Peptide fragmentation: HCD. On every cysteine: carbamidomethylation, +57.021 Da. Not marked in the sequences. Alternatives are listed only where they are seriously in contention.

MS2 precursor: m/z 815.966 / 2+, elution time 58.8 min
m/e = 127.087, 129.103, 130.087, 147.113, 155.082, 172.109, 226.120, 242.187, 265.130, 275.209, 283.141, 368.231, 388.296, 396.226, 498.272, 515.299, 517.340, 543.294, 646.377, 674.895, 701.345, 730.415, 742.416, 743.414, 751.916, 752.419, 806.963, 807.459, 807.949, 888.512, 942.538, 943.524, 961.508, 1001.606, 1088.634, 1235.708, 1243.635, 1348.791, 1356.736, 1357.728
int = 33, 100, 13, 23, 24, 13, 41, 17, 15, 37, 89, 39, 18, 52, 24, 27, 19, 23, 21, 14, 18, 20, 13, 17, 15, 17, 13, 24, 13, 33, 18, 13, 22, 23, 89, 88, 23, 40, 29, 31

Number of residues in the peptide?
Residue count: 14.

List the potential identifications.
GPQLFSLNKEELKK, probability 0.99

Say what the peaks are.
147.113,y1
275.209,y2
388.296,y3
517.340,y4
646.377,y5
888.512,y7
1001.606,y8
1088.634,y9
1235.708,y10
1348.791,y11
674.895,y11++
155.082,b2
283.141,b3
396.226,b4
543.294,b5
743.414,b7
1243.635,b11
1356.736,b12
129.103,y1-H2O
130.087,y1-NH3
730.415,y12-NH3++
265.130,b3-H2O
127.087,a2
368.231,a4
515.299,a5
806.963,prec-H2O++
807.459,prec-NH3++
226.120,int. PQ
242.187,int. LK
1357.728,b12 M+1

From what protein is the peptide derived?
Epidermal growth factor receptor kinase substrate 8-like protein 2 (EPS8L2, Q9H6S3), residues 655 to 668.

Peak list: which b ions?
b2, b3, b4, b5, b7, b11 and b12.